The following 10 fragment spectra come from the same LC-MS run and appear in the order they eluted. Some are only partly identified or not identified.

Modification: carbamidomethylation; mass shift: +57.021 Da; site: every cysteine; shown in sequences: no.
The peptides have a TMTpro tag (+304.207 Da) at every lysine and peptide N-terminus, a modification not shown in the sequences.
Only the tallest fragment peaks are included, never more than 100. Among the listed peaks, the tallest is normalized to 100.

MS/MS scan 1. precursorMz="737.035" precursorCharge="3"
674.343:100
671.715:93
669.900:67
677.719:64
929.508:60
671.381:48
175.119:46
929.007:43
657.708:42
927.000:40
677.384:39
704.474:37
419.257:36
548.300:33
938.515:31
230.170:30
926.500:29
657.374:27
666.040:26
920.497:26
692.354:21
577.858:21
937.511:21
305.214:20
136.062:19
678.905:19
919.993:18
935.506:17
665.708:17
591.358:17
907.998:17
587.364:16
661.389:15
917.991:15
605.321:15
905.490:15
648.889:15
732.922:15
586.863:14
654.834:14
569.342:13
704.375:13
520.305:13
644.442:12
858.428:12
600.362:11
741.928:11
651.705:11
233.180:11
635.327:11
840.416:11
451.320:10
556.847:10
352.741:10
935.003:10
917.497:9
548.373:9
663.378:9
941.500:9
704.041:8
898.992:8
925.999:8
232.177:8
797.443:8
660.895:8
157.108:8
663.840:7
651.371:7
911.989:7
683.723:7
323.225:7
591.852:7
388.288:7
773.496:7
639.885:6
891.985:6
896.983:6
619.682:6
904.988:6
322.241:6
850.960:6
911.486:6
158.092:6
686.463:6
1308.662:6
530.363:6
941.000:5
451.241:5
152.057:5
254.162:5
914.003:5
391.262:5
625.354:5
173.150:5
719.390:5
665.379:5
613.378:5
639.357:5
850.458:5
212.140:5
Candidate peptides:
- NEGSPS(ph)PRQS(ph)PKR isolated at M+1 - 40%
- NEGS(ph)PSPRQS(ph)PKR isolated at M+1 - 35%
Localization is not certain.
Neutral mass: 2208.083 Da (M+1 peak)
Peak labels for the first candidate: b4-H2O at 674.343, y1 at 175.119, y3 at 704.474, b1 at 419.257, b2 at 548.300, b4 at 692.354, y7-H3PO4 2+ at 577.858, cleaved tag at 305.214, b3 at 605.321, precursor-H3PO4 3+ iso1 at 704.375, a2 at 520.305, b6-H3PO4 at 858.428, y3 2+ at 352.741, precursor-H3PO4 3+ at 704.041, y1-H2O at 157.108, y4-H3PO4 at 773.496, y1-NH3 at 158.092, y3-H2O at 686.463, a1 at 391.262

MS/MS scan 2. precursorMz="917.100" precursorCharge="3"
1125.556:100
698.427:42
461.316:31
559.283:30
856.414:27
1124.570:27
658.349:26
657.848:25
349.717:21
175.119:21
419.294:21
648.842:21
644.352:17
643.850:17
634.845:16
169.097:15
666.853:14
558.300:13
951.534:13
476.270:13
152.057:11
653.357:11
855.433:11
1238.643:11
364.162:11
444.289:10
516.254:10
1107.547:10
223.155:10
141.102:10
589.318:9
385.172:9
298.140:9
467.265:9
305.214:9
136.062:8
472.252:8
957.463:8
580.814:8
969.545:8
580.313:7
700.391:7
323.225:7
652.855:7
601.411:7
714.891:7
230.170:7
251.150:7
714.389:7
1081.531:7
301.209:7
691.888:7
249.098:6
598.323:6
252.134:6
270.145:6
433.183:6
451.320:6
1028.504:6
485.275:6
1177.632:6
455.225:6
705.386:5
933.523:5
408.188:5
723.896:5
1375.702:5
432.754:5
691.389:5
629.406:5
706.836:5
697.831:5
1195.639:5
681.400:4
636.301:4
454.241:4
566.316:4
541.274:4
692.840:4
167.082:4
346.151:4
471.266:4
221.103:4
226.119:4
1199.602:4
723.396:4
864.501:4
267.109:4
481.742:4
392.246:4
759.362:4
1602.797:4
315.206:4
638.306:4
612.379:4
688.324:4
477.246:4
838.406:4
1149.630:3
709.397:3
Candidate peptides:
- RPASPS(ph)SPEHLPAT(ph)PAESPAQ(deam)R isolated at M+1 - 90%
Cleavages seen: 8 of 21
Neutral mass: 2748.278 Da (M+1 peak)
Peak labels: b4-H2O at 698.427, b1 at 461.316, y5 at 559.283, y8 at 856.414, b4-H2O 2+ at 349.717, y1 at 175.119, b10-H3PO4 2+ at 666.853, int PEH at 364.162, y11-H3PO4 at 1107.547, int PAES at 385.172, int PAE at 298.140, cleaved tag at 305.214, y4 at 472.252, b7-H3PO4 at 969.545, a3 at 601.411, b9-H3PO4 2+ at 598.323, b7-H3PO4 2+ at 485.275, y4-NH3 at 455.225, b11-H3PO4 2+ iso1 at 723.896, b3 at 629.406, b10-H2O 2+ at 706.836, b9-H3PO4 at 1195.639, y4-H2O at 454.241, y5-H2O at 541.274, int PEH-H2O at 346.151, b11-H3PO4 2+ at 723.396, b6-H2O 2+ at 481.742, y7 at 759.362, b3 2+ at 315.206, b9-H2O 2+ at 638.306, b3-NH3 at 612.379, y6 at 688.324, int PEHL at 477.246, y8-H2O at 838.406

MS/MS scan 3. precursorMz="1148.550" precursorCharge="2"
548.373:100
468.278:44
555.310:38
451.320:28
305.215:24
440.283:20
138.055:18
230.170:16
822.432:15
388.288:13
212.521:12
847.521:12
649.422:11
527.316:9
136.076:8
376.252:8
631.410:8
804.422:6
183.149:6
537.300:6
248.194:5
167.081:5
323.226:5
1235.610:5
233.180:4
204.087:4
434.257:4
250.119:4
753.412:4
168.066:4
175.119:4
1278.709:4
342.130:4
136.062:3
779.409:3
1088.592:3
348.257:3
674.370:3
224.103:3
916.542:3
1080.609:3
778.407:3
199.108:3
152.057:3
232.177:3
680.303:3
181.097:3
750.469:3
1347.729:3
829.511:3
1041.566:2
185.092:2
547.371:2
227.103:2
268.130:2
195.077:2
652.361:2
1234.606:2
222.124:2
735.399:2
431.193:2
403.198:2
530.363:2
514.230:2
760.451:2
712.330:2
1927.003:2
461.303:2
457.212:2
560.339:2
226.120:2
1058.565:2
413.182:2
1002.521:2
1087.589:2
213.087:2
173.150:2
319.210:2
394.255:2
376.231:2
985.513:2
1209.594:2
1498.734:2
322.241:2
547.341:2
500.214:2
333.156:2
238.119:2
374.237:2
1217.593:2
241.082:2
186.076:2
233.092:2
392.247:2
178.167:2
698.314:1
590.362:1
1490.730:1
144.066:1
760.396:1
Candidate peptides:
- YSPTS(ph)PTYS(ph)PTTPK isolated at M+1 - 85%
Cleavages seen: 9 of 13
Neutral mass: 2295.085 Da (M+1 peak)
Peak labels: y2 at 548.373, b1 at 468.278, b2 at 555.310, y1 at 451.320, cleaved tag at 305.215, a1 at 440.283, b5-H3PO4 at 822.432, y5 at 847.521, y3 at 649.422, a2 at 527.316, imm(Y) at 136.076, y3-H2O at 631.410, b2-H2O at 537.300, int SP-H2O at 167.081, b4 at 753.412, y6-H3PO4 at 916.542, int PT at 199.108, int PT-H2O at 181.097, y4 at 750.469, y5-H2O at 829.511, int SP at 185.092, b3 at 652.361, b4-H2O at 735.399, y2-H2O at 530.363

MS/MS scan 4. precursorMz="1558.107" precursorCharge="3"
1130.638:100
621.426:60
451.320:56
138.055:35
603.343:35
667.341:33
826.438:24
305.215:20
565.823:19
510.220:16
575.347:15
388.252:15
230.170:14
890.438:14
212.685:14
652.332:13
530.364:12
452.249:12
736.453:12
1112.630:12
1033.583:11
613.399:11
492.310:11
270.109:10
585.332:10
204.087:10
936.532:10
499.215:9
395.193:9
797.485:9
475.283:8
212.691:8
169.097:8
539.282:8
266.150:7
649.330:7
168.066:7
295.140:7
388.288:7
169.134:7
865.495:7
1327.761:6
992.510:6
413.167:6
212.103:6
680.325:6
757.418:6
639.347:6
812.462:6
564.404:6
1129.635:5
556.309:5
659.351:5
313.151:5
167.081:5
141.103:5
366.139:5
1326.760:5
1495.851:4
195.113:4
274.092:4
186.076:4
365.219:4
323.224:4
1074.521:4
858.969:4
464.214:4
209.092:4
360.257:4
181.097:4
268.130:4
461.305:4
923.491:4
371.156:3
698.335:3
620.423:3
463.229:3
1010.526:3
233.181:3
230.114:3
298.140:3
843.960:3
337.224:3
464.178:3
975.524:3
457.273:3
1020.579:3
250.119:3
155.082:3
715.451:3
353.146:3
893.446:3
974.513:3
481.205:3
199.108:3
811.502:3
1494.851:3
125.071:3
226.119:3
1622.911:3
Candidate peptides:
- M(ox)SQPGS(ph)PSPKTPTPSTPGDTQPNT(ph)PAPVPPAEDGIK isolated at M+2 - 30%
- M(ox)SQPGS(ph)PSPKTPTPST(ph)PGDTQPNTPAPVPPAEDGIK isolated at M+2 - 5%
- M(ox)SQPGSPS(ph)PKTPTPSTPGDTQPNT(ph)PAPVPPAEDGIK isolated at M+2 - 5%
- M(ox)SQPGS(ph)PSPKTPT(ph)PSTPGDTQPNTPAPVPPAEDGIK isolated at M+2 - 5%
Localization is not certain.
Neutral mass: 4671.299 Da (M+2 peak)
Peak labels for the first candidate: y8 at 1130.638, y3 at 621.426, y1 at 451.320, b3-CH4SO at 603.343, b3 at 667.341, cleaved tag at 305.215, y8 2+ at 565.823, int PPAED at 510.220, b6-H3PO4 at 890.438, int PK at 530.364, b1 at 452.249, y4 at 736.453, y8-H2O at 1112.630, y7 at 1033.583, int PGD at 270.109, y6 at 936.532, int PGDTQ at 499.215, int PPAE at 395.193, b2-CH4SO at 475.283, int PA at 169.097, b2 at 539.282, int PAP at 266.150, b3-H2O at 649.330, int SQP-H2O at 295.140, y5 at 865.495, y10 iso1 at 1327.761, int PAED at 413.167, int PN at 212.103, b5-CH4SO at 757.418, a3 at 639.347, y2 at 564.404, int SQP at 313.151, int PA-CO at 141.103, y10 at 1326.760, y12 iso1 at 1495.851, int PP at 195.113, int PAPV at 365.219, b8-H3PO4 at 1074.521, int TP-H2O at 181.097, int TPGD at 371.156, int TQ at 230.114, int PAE at 298.140, int PG at 155.082, b11-NH3 2+ at 893.446, int TP at 199.108, y12 at 1494.851, int QP at 226.119

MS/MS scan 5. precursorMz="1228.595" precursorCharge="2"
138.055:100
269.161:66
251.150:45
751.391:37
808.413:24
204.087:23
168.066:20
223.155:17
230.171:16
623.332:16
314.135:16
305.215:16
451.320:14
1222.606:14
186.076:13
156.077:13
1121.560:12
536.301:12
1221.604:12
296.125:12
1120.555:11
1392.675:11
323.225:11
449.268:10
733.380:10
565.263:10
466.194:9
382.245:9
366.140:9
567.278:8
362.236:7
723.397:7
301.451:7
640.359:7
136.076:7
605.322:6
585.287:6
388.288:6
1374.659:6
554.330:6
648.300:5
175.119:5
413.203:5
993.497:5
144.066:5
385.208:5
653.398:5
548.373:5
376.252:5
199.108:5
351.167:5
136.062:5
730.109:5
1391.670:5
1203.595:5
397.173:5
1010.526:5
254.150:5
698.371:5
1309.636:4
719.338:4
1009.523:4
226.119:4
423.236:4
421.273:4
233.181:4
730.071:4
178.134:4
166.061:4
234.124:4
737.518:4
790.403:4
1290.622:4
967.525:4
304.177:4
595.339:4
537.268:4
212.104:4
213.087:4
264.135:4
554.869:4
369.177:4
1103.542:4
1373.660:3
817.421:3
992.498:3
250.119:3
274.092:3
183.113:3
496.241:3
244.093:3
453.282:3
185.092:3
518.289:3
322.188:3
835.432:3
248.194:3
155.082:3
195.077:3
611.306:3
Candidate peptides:
- GSSSQGPSQTST(ph)PTDVTAIHL isolated at M+1 - 65%
- GSSSQGPSQTSTPT(ph)DVTAIHL isolated at M+1 - 25%
- GSSSQGPSQTS(ph)TPTDVTAIHL isolated at M+1 - 10%
Localization is not certain.
Neutral mass: 2455.175 Da (M+1 peak)
Peak labels for the first candidate: y2 at 269.161, y2-H2O at 251.150, b5 at 751.391, b6 at 808.413, b4 at 623.332, int PTD at 314.135, cleaved tag at 305.215, b10 iso1 at 1222.606, b9 iso1 at 1121.560, b3 at 536.301, b10 at 1221.604, int PTD-H2O at 296.125, b9 at 1120.555, b12-H3PO4 iso1 at 1392.675, b2 at 449.268, b5-H2O at 733.380, y10-H2O 2+ at 565.263, y3 at 382.245, b1 at 362.236, a5 at 723.397, b4-H2O at 605.322, int PTDVTA at 585.287, y5 at 554.330, int PTDV at 413.203, b8 iso1 at 993.497, y6 at 653.398, b12-H3PO4 at 1391.670, b10-H2O at 1203.595, int TAIH at 423.236, a2 at 421.273, b6-H2O at 790.403, b11-H2O at 1290.622, a4 at 595.339, b8 at 992.498, y4 at 453.282, b3-H2O at 518.289, int AIH at 322.188

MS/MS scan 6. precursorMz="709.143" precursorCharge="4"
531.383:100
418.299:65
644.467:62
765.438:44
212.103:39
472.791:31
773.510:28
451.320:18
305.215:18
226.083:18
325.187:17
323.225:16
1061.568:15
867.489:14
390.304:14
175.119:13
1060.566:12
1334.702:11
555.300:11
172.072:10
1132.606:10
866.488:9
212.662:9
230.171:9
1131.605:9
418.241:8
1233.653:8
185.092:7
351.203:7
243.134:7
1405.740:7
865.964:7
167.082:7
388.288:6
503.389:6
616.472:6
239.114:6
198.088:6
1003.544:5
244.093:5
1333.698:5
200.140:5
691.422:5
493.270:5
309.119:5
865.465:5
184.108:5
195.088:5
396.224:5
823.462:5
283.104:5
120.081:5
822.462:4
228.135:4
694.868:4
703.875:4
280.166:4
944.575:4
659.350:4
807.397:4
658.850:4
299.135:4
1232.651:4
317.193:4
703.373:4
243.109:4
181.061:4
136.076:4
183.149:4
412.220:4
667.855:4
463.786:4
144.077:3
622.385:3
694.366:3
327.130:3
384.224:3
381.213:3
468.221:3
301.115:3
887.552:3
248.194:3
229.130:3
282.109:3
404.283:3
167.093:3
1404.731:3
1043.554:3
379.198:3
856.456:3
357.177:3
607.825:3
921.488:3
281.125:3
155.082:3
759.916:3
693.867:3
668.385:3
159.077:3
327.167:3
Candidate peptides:
- LLLENGASPN(deam)LATTAGHTPLHTAAR isolated at M+2 - 60%
- LLLENGASPNLATTAGHTPLHTAAR isolated at M+3 - 30%
Either deamidation, or the instrument picked a heavier isotope.
Neutral mass: 2832.543 Da (M+2 peak)
Peak labels for the first candidate: b2 at 531.383, b1 at 418.299, b3 at 644.467, y7 at 765.438, b4 at 773.510, cleaved tag at 305.215, int EN-H2O at 226.083, y10 iso1 at 1061.568, y8 iso1 at 867.489, a1 at 390.304, y1 at 175.119, y10 at 1060.566, y13 iso1 at 1334.702, y5 at 555.300, int NG at 172.072, y11 iso1 at 1132.606, y8 at 866.488, y11 at 1131.605, y4 at 418.241, y12 iso1 at 1233.653, int SP at 185.092, int LE at 243.134, y14 iso1 at 1405.740, int SP-H2O at 167.082, a2 at 503.389, a3 at 616.472, int HT at 239.114, y9 at 1003.544, int EN at 244.093, y13 at 1333.698, y9-H2O 2+ at 493.270, int GH at 195.088, int ENG-H2O at 283.104, y14-H2O 2+ iso2 at 694.868, b6 at 944.575, y12 at 1232.651, y3 at 317.193, int NGA at 243.109, int NG-CO at 144.077, y14-H2O 2+ iso1 at 694.366, int ENG at 301.115, b5 at 887.552, y2-NH3 at 229.130, int GH-CO at 167.093, y14 at 1404.731, y17-H2O 2+ at 856.456, int LEN at 357.177, y12-H2O 2+ at 607.825, y14-H2O 2+ at 693.867, y6 at 668.385, int AS at 159.077

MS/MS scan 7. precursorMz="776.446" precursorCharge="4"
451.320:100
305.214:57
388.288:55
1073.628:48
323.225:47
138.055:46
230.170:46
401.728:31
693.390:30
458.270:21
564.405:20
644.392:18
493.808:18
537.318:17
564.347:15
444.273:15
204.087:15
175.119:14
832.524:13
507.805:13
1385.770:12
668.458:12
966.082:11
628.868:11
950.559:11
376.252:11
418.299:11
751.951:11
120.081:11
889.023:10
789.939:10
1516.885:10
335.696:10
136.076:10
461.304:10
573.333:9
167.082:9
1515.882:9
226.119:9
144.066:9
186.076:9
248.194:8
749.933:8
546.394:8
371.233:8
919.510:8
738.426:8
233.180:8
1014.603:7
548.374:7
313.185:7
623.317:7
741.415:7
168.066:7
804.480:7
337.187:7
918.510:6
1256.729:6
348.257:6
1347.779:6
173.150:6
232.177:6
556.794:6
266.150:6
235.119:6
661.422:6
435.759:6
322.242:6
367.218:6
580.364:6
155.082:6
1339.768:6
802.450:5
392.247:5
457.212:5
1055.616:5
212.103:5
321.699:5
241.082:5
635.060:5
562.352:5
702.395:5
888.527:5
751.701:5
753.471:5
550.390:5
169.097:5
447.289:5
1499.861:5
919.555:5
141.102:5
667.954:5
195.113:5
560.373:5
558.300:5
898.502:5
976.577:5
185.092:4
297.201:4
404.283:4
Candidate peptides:
- SRQGS(ph)LVLEELKPGSGPNLK isolated at M+1 - 99%
Cleavages seen: 10 of 19
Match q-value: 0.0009
Neutral mass: 3101.755 Da (M+1 peak)
Peak labels: y1 at 451.320, cleaved tag at 305.214, y8 at 1073.628, b5-H3PO4 2+ at 401.728, b10-H3PO4 2+ at 693.390, b6-H3PO4 2+ at 458.270, y2 at 564.405, y8 2+ at 537.318, b8-H3PO4 2+ at 564.347, y5 at 832.524, b7-H3PO4 2+ at 507.805, b10-H3PO4 at 1385.770, b12-H3PO4 2+ at 966.082, b9-H3PO4 2+ at 628.868, precursor-H3PO4 4+ iso1 at 751.951, b11-H3PO4 2+ at 749.933, y2-H2O at 546.394, b7-H3PO4 at 1014.603, int EELK at 804.480, b9-H3PO4 at 1256.729, b7 2+ at 556.794, y3-NH3 at 661.422, b4 2+ at 367.218, b5-H3PO4 at 802.450, b1 at 392.247, y8-H2O at 1055.616, precursor-H3PO4 4+ at 751.701, y9 2+ at 753.471, y6 at 919.555, y7 at 976.577

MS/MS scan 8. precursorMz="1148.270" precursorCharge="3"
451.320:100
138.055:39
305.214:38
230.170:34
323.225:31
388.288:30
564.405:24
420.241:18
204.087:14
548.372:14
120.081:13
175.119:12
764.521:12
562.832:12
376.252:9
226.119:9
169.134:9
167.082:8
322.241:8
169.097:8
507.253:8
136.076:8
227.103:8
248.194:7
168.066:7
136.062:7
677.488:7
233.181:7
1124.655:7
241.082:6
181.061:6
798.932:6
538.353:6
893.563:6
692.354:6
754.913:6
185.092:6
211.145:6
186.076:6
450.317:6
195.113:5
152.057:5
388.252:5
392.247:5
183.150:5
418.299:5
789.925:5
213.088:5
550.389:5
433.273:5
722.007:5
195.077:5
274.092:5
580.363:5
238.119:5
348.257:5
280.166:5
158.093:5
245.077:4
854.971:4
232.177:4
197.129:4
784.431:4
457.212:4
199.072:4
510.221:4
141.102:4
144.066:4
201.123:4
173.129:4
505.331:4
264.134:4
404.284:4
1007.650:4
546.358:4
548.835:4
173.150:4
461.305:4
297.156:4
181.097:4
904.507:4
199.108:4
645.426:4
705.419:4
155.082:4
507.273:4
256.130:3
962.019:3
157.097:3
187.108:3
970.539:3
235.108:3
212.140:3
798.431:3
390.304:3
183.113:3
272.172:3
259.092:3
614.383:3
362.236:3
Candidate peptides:
- DSGQKPASESLVDETS(ph)DIESLLK isolated at M+2 - 65%
- DSGQKPASESLVDET(ph)SDIESLLK isolated at M+2 - 30%
Localization is not certain.
Neutral mass: 3441.788 Da (M+2 peak)
Peak labels for the first candidate: y1 at 451.320, cleaved tag at 305.214, y2 at 564.405, b1 at 420.241, y4 at 764.521, b5 2+ at 562.832, y3 at 677.488, b5 at 1124.655, b10 2+ iso1 at 798.932, y5 at 893.563, b4 at 692.354, b9 2+ at 754.913, a1 at 392.247, int PAS-H2O at 238.119, b11 2+ at 854.971, b12 2+ at 904.507, int SGQK at 705.419, b2 at 507.273, int PAS at 256.130, b13 2+ at 962.019, b10 2+ at 798.431

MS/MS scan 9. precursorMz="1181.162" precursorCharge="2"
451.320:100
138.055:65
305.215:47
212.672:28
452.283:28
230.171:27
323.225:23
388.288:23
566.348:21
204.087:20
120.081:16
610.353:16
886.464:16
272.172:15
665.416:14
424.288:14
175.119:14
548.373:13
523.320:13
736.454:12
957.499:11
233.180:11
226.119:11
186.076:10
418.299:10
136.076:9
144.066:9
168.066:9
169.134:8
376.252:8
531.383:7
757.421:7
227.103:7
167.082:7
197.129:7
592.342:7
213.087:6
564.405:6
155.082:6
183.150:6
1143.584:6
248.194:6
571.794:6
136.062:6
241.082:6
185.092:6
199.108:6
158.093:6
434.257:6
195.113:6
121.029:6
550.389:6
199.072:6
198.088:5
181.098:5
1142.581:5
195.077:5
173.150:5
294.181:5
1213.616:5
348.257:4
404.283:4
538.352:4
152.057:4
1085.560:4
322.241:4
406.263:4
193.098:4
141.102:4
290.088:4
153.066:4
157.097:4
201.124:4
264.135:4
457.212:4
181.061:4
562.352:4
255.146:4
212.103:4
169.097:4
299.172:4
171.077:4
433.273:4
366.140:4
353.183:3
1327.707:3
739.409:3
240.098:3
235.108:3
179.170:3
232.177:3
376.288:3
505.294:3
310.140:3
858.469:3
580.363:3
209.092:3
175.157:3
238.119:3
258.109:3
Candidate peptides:
- FASFEAQGALANIAVDK isolated at M+1 - 99%
Cleavages seen: 13 of 16
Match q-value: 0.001
Neutral mass: 2360.309 Da (M+1 peak)
Peak labels: y1 at 451.320, cleaved tag at 305.215, b1 at 452.283, y2 at 566.348, imm(F) at 120.081, b3 at 610.353, b5 at 886.464, y3 at 665.416, a1 at 424.288, b2 at 523.320, y4 at 736.454, b6 at 957.499, b4 at 757.421, b3-H2O at 592.342, b8 iso1 at 1143.584, b8 at 1142.581, b9 at 1213.616, b7 at 1085.560, int LAN at 299.172, b4-H2O at 739.409, a5 at 858.469

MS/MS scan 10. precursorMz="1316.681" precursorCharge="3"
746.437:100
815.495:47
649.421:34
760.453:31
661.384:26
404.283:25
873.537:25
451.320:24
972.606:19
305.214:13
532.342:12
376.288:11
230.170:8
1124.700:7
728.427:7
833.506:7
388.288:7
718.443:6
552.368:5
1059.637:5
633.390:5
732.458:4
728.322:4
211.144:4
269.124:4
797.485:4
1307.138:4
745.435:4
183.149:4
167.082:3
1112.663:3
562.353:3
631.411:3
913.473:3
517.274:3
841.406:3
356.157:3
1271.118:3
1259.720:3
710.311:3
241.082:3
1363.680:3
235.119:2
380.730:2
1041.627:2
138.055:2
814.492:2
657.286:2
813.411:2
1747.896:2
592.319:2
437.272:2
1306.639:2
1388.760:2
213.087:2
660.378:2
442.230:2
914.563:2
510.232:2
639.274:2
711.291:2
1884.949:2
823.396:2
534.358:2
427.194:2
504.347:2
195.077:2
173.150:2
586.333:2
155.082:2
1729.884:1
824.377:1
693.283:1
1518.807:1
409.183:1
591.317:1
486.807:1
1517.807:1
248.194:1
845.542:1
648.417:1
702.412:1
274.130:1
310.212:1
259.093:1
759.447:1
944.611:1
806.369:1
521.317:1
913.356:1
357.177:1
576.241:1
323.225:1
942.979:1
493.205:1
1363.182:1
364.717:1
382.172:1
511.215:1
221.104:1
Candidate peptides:
- VQEVLVSAEEETEHPGNSATEALPLVPS(ph)PTK isolated at M+1 - 99%
Cleavages seen: 19 of 30
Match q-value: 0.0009
Neutral mass: 3947.021 Da (M+1 peak)
Peak labels: y5-H3PO4 at 815.495, y3 at 649.421, b4 at 760.453, b3 at 661.384, b1 at 404.283, b5 at 873.537, y1 at 451.320, b6 at 972.606, cleaved tag at 305.214, b2 at 532.342, a1 at 376.288, y8-H3PO4 at 1124.700, y4-H3PO4 at 718.443, y2 at 552.368, b7 at 1059.637, a3 at 633.390, a4 at 732.458, int LP at 211.144, int PGN at 269.124, b22 2+ iso1 at 1307.138, int LP-CO at 183.149, b8-H2O at 1112.663, y3-H2O at 631.411, y5 at 913.473, int PGNS at 356.157, b21 2+ at 1271.118, b9 at 1259.720, int EE-H2O at 241.082, b23 2+ iso1 at 1363.680, int HP at 235.119, b7-H2O at 1041.627, b13 at 1747.896, b22 2+ at 1306.639, b10 at 1388.760, y6-H3PO4 at 914.563, b14 at 1884.949, y2-H2O at 534.358, int PGNSA at 427.194, a2 at 504.347, int PG at 155.082, b13-H2O at 1729.884, y11-NH3 at 1518.807, b11 at 1517.807, a5 at 845.542, int PLV at 310.212, int EE at 259.093, a6 at 944.611, int QEV at 357.177, b14 2+ at 942.979, b23 2+ at 1363.182

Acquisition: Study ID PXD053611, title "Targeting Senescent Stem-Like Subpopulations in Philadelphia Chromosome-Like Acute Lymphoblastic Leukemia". The sample material stems from Mus musculus. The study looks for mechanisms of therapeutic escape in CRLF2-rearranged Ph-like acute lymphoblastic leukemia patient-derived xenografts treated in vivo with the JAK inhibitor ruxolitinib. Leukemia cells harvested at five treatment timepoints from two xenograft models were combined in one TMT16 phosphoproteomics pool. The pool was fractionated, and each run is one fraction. Cells were lysed, digested, desalted and labelled with TMT16, then pooled. The pool was separated by high-pH HPLC into 40 fractions concatenated to 20. Phosphopeptides were enriched with TiO2 and analysed on a Q Exactive HF. Conditions of this sample: run type: fraction series; material: leukemia cells from xenograft; health: CRLF2-rearranged Ph-like B-cell acute lymphoblastic leukemia; treatment: ruxolitinib in vivo; extract: TiO2 phosphopeptide enrichment; mixed channels: ruxolitinib 0, 3, 7, 28, 56 days in two xenograft models; fraction: 17. Protease used: trypsin. Tandem mass spectra were obtained on Q Exactive HF by means of HCD fragmentation.